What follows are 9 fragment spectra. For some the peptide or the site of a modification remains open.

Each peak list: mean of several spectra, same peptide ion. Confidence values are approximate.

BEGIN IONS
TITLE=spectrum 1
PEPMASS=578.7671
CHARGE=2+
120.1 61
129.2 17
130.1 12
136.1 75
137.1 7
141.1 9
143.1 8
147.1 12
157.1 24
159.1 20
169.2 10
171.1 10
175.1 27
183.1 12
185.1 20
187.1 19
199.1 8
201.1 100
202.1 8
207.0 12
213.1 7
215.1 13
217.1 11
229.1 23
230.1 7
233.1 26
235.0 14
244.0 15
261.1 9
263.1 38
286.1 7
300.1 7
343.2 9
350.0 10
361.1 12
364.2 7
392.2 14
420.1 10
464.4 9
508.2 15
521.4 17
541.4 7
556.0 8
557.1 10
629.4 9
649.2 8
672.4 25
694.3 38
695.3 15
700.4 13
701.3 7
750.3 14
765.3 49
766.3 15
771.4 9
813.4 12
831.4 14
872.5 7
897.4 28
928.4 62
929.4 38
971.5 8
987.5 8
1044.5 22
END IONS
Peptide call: DIYADAFGER
Chance of being right: 99%
Also possible: nothing close
Elemental formula: C51H73N13O18; Share of listed intensity explained: 52%; Cleavages seen: 7 of 9; Residues whose order the peaks leave open: D5-A6, G8-E9
Explained peaks: 175.1 y1 | 361.1 y3 | 508.2 y4 | 694.3 y6 | 765.3 y7 | 928.4 y8 | 521.4 y9^2+ | 229.1 b2 | 392.2 b3 | 649.2 b6 | 157.1 y1-H2O | 286.1 y2-H2O | 343.2 y3-H2O | 201.1 a2 | 364.2 a3 | 120.1 Imm-F | 136.1 Imm-Y | 695.3 y6 isotope | 766.3 y7 isotope | 929.4 y8 isotope

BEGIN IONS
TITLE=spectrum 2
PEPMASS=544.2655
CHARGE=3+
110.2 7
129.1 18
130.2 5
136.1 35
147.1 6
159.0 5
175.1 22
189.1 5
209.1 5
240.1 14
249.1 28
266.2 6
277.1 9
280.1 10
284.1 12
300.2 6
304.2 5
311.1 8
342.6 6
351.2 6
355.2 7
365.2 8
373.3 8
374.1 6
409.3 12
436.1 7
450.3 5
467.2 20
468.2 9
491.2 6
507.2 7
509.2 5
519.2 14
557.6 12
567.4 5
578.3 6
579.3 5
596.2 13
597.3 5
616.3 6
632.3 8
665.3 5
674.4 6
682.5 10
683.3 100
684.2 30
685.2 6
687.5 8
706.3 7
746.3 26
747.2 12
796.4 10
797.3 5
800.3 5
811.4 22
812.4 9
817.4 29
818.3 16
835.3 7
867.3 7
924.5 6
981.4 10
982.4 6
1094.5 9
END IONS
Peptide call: EQAAHLNAISEYER
Chance of being right: 99%
Also possible: nothing close
Elemental formula: C69H107N21O25; Share of listed intensity explained: 61%; Cleavages seen: 11 of 13; Residues whose order the peaks leave open: E1-Q2
Explained peaks: 175.1 y1 | 304.2 y2 | 467.2 y3 | 596.2 y4 | 683.3 y5 | 796.4 y6 | 867.3 y7 | 981.4 y8 | 491.2 y8^2+ | 1094.5 y9 | 616.3 y10^2+ | 687.5 y12^2+ | 835.3 b8 | 578.3 y4-H2O | 665.3 y5-H2O | 240.1 b2-H2O | 311.1 b3-H2O | 519.2 b5-H2O | 632.3 b6-H2O | 746.3 b7-H2O | 817.4 b8-H2O | 409.3 b8-H2O^2+ | 136.1 Imm-Y | 597.3 y4 isotope | 684.2 y5 isotope | 747.2 b7-H2O isotope | 797.3 y6 isotope | 818.3 b8-H2O isotope | 982.4 y8 isotope

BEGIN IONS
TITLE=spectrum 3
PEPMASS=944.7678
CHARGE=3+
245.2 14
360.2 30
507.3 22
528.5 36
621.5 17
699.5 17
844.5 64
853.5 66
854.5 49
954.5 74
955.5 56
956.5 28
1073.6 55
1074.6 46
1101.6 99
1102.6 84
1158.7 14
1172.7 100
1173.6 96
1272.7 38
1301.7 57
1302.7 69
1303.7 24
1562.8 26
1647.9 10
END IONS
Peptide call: ADRQPEFTQLDMEVAFTSMEDMLK
Chance of being right: 90%
Also possible: nothing close
Elemental formula: C121H190N30O42S3; Share of listed intensity explained: 60%; Cleavages seen: 7 of 23; Residues whose order the peaks leave open: A1-F7, T8-Q9, L10-D11, M12-V14, S18-K24
Explained peaks: 853.5 y7 | 954.5 y8 | 1101.6 y9 | 1172.7 y10 | 844.5 b7 | 1073.6 b9 | 1301.7 b11 | 1158.7 a10 | 955.5 y8 isotope | 1074.6 b9 isotope | 1102.6 y9 isotope

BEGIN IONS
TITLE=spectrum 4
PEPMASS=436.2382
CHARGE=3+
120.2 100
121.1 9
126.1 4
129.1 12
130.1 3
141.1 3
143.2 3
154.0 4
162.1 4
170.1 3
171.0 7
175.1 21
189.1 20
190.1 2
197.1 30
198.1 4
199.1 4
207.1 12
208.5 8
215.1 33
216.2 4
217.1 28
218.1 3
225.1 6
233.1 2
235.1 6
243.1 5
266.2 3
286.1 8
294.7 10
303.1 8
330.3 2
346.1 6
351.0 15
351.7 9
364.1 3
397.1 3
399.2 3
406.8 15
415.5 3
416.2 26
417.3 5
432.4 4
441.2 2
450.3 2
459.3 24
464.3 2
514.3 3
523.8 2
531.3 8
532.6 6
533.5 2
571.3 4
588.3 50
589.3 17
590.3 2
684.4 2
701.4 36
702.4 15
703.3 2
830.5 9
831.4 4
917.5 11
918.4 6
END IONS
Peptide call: ELFSELGDLKR
Chance of being right: 99%
Also possible: nothing close
Elemental formula: C58H95N15O19; Share of listed intensity explained: 67%; Cleavages seen: 9 of 10; Residues whose order the peaks leave open: E1-L2
Explained peaks: 175.1 y1 | 303.1 y2 | 416.2 y3 | 531.3 y4 | 266.2 y4^2+ | 588.3 y5 | 197.1 y5^3+ | 701.4 y6 | 830.5 y7 | 917.5 y8 | 459.3 y8^2+ | 243.1 b2 | 399.2 y3-NH3 | 514.3 y4-NH3 | 571.3 y5-NH3 | 406.8 y7-H2O^2+ | 225.1 b2-H2O | 215.1 a2 | 294.7 y5^2+ or b5-H2O^2+ | 351.0 y6^2+ or b6-H2O^2+ | 120.2 Imm-F | 417.3 y3 isotope | 702.4 y6 isotope | 831.4 y7 isotope | 918.4 y8 isotope

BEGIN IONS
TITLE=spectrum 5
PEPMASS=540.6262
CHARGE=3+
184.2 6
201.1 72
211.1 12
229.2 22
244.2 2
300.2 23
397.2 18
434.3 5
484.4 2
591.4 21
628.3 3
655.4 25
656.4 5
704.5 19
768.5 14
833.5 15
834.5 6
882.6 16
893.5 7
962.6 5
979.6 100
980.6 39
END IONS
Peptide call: EVADIIPNIHEIEK
Chance of being right: 90%
Also possible: nothing close
Elemental formula: C72H118N18O24; Share of listed intensity explained: 80%; Cleavages seen: 6 of 13; Residues whose order the peaks leave open: E1-V2, D4-I6, H10-K14
Explained peaks: 655.4 y5 | 768.5 y6 | 882.6 y7 | 979.6 y8 | 229.2 b2 | 300.2 b3 | 962.6 y8-NH3 | 211.1 b2-H2O | 397.2 b4-H2O | 201.1 a2 | 656.4 y5 isotope | 980.6 y8 isotope

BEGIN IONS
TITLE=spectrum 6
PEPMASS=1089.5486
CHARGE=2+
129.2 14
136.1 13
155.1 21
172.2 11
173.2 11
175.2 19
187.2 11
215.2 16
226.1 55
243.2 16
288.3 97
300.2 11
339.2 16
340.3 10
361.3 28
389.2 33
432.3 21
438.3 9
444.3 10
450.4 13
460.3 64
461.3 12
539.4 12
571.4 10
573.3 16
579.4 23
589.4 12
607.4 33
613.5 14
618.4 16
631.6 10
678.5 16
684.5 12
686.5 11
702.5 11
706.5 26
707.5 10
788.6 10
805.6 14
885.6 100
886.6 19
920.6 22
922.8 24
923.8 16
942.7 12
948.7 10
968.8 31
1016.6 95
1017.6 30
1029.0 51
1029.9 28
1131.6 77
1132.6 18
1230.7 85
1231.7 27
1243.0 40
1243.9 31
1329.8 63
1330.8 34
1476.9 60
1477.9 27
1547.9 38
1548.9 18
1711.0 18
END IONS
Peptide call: ELPGAYAFVVDMPGLGTGDIR
Chance of being right: 99%
Also possible: nothing close
Elemental formula: C98H152N24O30S; Share of listed intensity explained: 63%; Cleavages seen: 15 of 20; Species: Zea mays; Residues whose order the peaks leave open: E1-L2, G4-A5, G14-L15, G16-T17, G18-D19
Explained peaks: 175.2 y1 | 288.3 y2 | 460.3 y4 | 618.4 y6 | 788.6 y8 | 885.6 y9 | 1016.6 y10 | 1131.6 y11 | 1230.7 y12 | 1329.8 y13 | 1476.9 y14 | 1547.9 y15 | 1711.0 y16 | 968.8 y19^2+ | 243.2 b2 | 340.3 b3 | 631.6 b6 | 702.5 b7 | 948.7 b9 | 450.4 b5-H2O | 613.5 b6-H2O | 684.5 b7-H2O | 215.2 a2 | 920.6 a9 | 136.1 Imm-Y | 461.3 y4 isotope | 886.6 y9 isotope | 1017.6 y10 isotope | 1132.6 y11 isotope | 1231.7 y12 isotope | 1330.8 y13 isotope | 1477.9 y14 isotope | 1548.9 y15 isotope

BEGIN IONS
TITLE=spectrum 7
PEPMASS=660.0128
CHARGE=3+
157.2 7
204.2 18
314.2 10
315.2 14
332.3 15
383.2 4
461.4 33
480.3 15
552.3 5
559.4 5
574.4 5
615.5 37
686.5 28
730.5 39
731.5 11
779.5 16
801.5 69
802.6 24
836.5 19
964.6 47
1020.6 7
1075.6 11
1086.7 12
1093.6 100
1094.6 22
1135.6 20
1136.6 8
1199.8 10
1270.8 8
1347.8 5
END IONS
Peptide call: DLPSSAHALDGLADIVAQGK
Chance of being right: 90%
Also possible: nothing close
Elemental formula: C85H140N24O30; Share of listed intensity explained: 45%; Cleavages seen: 8 of 19; Residues whose order the peaks leave open: D1-H7, D10-L12, I15-A17, G19-K20
Explained peaks: 204.2 y2 | 332.3 y3 | 615.5 y6 | 730.5 y7 | 801.5 y8 | 1086.7 y11 | 1199.8 y12 | 1270.8 y13 | 779.5 b8 | 314.2 y3-H2O | 315.2 y3-NH3 | 731.5 y7 isotope | 802.6 y8 isotope

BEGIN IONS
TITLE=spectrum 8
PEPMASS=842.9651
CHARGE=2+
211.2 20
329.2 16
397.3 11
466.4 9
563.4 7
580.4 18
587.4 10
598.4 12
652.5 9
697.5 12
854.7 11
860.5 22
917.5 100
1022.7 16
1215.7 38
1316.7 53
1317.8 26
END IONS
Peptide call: AALLTQVAGLSEEQVR
Chance of being right: 90%
Also possible: nothing close
Elemental formula: C72H125N21O25; Share of listed intensity explained: 72%; Cleavages seen: 6 of 15; Residues whose order the peaks leave open: A1-L4, L10-R16
Explained peaks: 860.5 y7 | 917.5 y8 | 1215.7 y11 | 1316.7 y12 | 598.4 b6 | 697.5 b7 | 580.4 b6-H2O | 1317.8 y12 isotope

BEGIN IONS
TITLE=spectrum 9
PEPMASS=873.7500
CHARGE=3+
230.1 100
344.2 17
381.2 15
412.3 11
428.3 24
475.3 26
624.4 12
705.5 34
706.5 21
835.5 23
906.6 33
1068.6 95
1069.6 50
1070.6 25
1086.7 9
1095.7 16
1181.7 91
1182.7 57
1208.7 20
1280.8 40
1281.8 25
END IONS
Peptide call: DGGLLMQLDGN[Deamidated]SHVIYAETEAAGTR
Chance of being right: 50%
Also possible: DGGLLMQ[Deamidated]LDGNSHVIYAETEAAGTR 40%
Localization is not certain.
Explained peaks for the leading candidate: 475.3 y5 | 705.5 y7 | 1068.6 y10 | 1181.7 y11 | 1280.8 y12 | 835.5 y24^3+ | 230.1 b3 | 428.3 a5 | 1069.6 y10 isotope | 1182.7 y11 isotope | 1281.8 y12 isotope

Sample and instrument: The sample is from Zea mays. Peptide fragmentation: HCD. Expect fragment mass errors of up to 0.5 m/z.